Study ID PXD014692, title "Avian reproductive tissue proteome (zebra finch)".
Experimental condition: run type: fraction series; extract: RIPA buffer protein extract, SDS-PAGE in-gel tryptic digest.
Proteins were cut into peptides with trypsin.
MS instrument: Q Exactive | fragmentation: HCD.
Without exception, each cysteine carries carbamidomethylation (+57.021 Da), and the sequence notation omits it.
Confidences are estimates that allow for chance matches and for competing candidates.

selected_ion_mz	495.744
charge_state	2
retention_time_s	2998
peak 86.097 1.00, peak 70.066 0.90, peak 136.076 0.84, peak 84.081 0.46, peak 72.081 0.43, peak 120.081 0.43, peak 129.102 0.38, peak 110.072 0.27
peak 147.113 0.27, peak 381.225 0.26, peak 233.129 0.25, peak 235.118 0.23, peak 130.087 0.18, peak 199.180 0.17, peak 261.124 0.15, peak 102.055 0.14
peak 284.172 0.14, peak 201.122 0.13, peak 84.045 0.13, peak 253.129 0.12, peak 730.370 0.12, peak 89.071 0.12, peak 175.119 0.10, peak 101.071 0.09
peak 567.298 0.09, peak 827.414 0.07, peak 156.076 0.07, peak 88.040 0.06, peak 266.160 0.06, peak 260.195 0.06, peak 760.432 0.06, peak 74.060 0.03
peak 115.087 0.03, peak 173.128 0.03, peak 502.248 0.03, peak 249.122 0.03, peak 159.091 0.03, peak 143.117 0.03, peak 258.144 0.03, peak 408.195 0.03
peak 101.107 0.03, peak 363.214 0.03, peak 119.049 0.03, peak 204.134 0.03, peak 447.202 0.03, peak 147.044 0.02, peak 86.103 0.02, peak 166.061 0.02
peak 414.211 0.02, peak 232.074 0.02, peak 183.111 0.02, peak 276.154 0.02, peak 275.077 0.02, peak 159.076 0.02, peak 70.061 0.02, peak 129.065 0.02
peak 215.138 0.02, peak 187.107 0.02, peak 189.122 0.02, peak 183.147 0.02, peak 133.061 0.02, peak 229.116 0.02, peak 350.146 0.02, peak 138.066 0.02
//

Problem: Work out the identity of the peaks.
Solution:
147.113 y1 +K
284.172 y2 +H
381.225 y3 +P
567.298 y4 +W
730.370 y5 +Y
827.414 y6 +P
414.211 y6^2
261.124 b2 +YP
129.102 y1-18
130.087 y1-17
266.160 y2-18
363.214 y3-18
233.129 a2
235.118 internal-PH
447.202 internal-PYW
70.066 P immonium
84.081 K-17 immonium
101.107 K immonium
110.072 H immonium
136.076 Y immonium
159.091 W immonium

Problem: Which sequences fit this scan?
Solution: YPYWPHK - 99%

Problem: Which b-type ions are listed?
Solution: b2.

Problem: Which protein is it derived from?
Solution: ATP synthase subunit d, mitochondrial (B5G0W0), residues 150 to 156; number of other genes with the same peptide: 2.

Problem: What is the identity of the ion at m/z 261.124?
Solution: The identity of the m/z 261.124 peak is b2: the first 2 residues (YP), charge 1+.

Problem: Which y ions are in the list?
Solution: y1, y2, y3, y4, y5 and y6.